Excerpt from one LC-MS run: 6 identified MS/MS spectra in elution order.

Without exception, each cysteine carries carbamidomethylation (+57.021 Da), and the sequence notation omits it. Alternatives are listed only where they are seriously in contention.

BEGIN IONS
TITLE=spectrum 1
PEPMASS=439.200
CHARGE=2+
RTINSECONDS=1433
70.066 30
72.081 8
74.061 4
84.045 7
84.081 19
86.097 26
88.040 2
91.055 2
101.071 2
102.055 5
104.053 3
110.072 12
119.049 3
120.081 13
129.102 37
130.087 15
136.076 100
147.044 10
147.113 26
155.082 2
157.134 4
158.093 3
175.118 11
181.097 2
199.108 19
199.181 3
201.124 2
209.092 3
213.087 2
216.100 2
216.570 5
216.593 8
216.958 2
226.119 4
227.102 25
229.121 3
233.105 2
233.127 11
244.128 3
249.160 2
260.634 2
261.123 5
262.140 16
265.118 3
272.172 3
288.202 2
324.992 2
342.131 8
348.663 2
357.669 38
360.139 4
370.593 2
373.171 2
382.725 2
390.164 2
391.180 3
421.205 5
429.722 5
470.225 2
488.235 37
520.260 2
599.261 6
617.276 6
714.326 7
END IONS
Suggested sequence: YPEPEDK
Probability correct: 99%
Modified residues: none
Monoisotopic mass: 876.3865 Da
Measured neutral mass: 876.385 Da
Annotation:
Imm-P: 70.07
Imm-E-18: 84.05
Imm-K-17: 84.08
Imm-D: 88.04
Imm-E: 102.06
y1-18: 129.10
y1-17: 130.09
Imm-Y: 136.08
y1: 147.11
int(PE-28): 199.11
int(PE-18): 209.09
int(PE): 227.10
a2: 233.13
y2-18: 244.13
b2: 261.12
y2: 262.14
int(PED): 342.13
y6-18^2: 348.66
y6^2: 357.67
y3-18: 373.17
b3: 390.16
y3: 391.18
y4-18: 470.23
y4: 488.24
y5-18: 599.26
y5: 617.28
y6: 714.33

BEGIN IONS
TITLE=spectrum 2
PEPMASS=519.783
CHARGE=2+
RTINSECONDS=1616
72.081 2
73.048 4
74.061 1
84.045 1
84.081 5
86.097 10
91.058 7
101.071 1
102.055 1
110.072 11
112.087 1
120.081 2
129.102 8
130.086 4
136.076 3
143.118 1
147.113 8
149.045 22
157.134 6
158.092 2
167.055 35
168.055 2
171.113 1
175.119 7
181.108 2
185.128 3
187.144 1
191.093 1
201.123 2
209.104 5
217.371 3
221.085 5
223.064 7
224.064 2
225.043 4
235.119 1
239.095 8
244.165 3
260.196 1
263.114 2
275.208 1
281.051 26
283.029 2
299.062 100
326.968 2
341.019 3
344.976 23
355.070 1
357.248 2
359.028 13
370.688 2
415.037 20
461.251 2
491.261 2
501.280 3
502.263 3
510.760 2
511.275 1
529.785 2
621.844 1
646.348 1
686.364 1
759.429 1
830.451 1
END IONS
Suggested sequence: HAELSGSPLK
Probability correct: 90%
Modified residues: none
Monoisotopic mass: 1037.5506 Da
Measured neutral mass: 1037.551 Da
Annotation:
Imm-E-18: 84.05
Imm-K-17: 84.08
Imm-L/I: 86.10
Imm-E: 102.06
Imm-H: 110.07
y1-18: 129.10
y1-17: 130.09
y1: 147.11
a2: 181.11
b2-18: 191.09
b2: 209.10
y2: 260.20
y3: 357.25
parent-17^2: 511.28
y8: 830.45

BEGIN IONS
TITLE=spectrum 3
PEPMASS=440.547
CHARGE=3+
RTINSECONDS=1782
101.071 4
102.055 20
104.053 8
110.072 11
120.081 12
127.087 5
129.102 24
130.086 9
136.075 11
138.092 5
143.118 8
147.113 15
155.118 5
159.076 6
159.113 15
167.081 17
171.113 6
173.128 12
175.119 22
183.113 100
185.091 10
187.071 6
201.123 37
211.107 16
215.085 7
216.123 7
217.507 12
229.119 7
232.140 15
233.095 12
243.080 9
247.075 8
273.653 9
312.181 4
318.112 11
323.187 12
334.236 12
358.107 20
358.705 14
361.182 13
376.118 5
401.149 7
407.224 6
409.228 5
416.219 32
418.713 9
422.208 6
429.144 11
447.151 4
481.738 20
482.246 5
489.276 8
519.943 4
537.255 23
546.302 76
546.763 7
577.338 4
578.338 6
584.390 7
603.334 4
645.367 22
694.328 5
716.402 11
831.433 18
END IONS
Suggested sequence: EVEMDAVGKEGR
Probability correct: 99%
Modified residues: none
Monoisotopic mass: 1318.6187 Da
Measured neutral mass: 1318.619 Da
Annotation:
a1: 102.06
Imm-M: 104.05
int(AV-28): 143.12
int(DA-28): 159.08
int(AV): 171.11
y1: 175.12
int(DA): 187.07
a2: 201.12
b2-18: 211.11
b2: 229.12
y2: 232.14
int(MD): 247.08
y5^2: 273.65
int(MDA): 318.11
y6^2: 323.19
int(EMD-18): 358.11
y7^2: 358.71
y3: 361.18
int(EMD): 376.12
y8^2: 416.22
int(EMDA): 447.15
y9^2: 481.74
y4: 489.28
y10-18^2: 537.26
y5: 546.30
y6: 645.37
y7: 716.40
y8: 831.43

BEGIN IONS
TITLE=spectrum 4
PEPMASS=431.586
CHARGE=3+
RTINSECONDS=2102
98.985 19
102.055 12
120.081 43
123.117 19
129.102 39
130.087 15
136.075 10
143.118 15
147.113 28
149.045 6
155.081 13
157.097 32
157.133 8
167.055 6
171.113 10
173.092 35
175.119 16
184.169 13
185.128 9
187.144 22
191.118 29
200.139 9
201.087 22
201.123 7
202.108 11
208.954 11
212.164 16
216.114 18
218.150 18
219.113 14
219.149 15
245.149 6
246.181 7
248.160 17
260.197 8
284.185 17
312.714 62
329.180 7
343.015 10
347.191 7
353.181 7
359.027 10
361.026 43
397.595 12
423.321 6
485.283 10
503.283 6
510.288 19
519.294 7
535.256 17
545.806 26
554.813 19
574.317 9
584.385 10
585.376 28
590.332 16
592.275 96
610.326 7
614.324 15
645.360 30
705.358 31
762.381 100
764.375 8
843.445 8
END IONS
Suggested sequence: LAAQLEAARPPR
Probability correct: 90%
Modified residues: none
Monoisotopic mass: 1291.7361 Da
Measured neutral mass: 1291.736 Da
Annotation:
Imm-E: 102.06
a2: 157.13
y1: 175.12
b2: 185.13
y9-18^2: 510.29
y9^2: 519.29
y10-18^2: 545.81
y10^2: 554.81
y11^2: 590.33

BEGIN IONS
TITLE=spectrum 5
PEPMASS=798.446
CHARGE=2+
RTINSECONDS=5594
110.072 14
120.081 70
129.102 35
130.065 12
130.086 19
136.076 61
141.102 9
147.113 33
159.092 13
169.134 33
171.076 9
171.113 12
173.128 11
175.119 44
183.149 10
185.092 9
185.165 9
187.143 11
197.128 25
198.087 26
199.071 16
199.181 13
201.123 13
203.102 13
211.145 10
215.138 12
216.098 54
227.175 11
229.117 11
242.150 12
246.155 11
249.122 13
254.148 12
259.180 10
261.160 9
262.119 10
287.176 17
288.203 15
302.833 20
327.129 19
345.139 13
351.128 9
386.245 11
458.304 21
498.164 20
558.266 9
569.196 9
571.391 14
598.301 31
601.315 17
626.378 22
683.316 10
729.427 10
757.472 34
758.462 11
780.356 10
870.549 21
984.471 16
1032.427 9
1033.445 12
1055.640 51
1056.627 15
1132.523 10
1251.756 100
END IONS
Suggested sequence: NTEPVGQLWLGLLR
Probability correct: 99%
Modified residues: none
Monoisotopic mass: 1594.8831 Da
Measured neutral mass: 1594.877 Da
Annotation:
Imm-W: 159.09
y1: 175.12
b2-18: 198.09
b2-17: 199.07
b2: 216.10
int(PVG): 254.15
y2: 288.20
b3-18: 327.13
b3: 345.14
y4: 458.30
y5: 571.39
y11^2: 626.38
y6: 757.47
y7: 870.55
y9: 1055.64
y11: 1251.76

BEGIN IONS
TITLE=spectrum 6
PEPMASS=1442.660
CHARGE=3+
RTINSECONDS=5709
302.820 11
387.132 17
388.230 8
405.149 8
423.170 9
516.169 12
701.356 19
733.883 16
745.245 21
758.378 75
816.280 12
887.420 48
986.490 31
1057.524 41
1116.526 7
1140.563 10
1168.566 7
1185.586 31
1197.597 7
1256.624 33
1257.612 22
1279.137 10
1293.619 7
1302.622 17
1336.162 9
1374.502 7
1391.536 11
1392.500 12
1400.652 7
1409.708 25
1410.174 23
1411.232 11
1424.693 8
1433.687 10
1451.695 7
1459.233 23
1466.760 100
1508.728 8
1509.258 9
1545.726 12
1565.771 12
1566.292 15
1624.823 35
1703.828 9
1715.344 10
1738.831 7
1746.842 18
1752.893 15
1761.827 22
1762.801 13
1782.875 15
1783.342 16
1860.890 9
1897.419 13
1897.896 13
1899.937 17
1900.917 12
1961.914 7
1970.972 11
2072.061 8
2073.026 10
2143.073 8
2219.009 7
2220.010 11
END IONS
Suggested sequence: EM(+15.99)QENDASM(+15.99)QNVVFDYLHATAFQGTPLAQAVEGPSENVR
Probability correct: 99%
Modified residues: oxidation on M2 and oxidation on M9
Monoisotopic mass: 4324.9641 Da
Measured neutral mass: 4324.958 Da
Annotation:
b3-18: 387.13
y3: 388.23
b3: 405.15
b4-18: 516.17
y6: 701.36
y14^2: 733.88
b6-18: 745.25
y7: 758.38
b7-18: 816.28
y8: 887.42
y9: 986.49
y10: 1057.52
y22^2: 1140.56
y11-17: 1168.57
y11: 1185.59
y12: 1256.62
y25^2: 1336.16
b12-18: 1391.54
b12-17: 1392.50
y26^2: 1409.71
y27^2: 1459.23
y14: 1466.76
y29^2: 1565.77
y16: 1624.82
y32^2: 1746.84
y17: 1752.89
y18: 1899.94
y19: 1970.97
y20: 2072.06
y21: 2143.07

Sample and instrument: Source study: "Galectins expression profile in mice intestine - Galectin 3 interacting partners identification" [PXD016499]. The sample was prepared from Mus musculus. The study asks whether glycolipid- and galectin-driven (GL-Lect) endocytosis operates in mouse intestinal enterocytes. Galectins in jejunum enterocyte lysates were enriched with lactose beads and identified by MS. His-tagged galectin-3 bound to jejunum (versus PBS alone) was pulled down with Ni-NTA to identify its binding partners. Sample conditions: strain: C57BL/6; material: jejunum enterocytes. Protease: trypsin. Which fragmentation method? HCD.